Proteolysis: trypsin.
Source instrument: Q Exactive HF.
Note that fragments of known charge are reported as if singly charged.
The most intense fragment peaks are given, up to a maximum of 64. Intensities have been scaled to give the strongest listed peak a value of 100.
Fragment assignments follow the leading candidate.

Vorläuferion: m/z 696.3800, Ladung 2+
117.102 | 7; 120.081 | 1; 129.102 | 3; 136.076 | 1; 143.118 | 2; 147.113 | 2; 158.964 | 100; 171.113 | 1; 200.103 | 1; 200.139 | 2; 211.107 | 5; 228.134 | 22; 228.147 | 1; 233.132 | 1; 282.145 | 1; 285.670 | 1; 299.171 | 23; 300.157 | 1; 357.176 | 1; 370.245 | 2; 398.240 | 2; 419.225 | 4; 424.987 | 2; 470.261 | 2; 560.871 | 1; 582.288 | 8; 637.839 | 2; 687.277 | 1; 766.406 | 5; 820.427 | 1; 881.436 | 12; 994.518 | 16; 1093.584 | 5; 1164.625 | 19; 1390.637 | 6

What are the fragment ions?
b3+ 299.171
b2+ 228.134
y11+ 1164.625
y9+ 994.518
y8+ 881.436
y5+ 582.288
y7+ 766.406
b2-NH3+ 211.107
y10+ 1093.584
y4+ 419.225
y1-H2O+ 129.102
b4+ 398.240
int AV-CO 143.118
a4+ 370.245
y1+ 147.113
y12-H2O++ 637.839
a2+ 200.139
int IDA 300.157
b3-NH3+ 282.145
int QA 200.103
immonium Y 136.076
int AV 171.113

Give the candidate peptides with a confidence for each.
VQAVIDAIYNSAK
Confidence: very high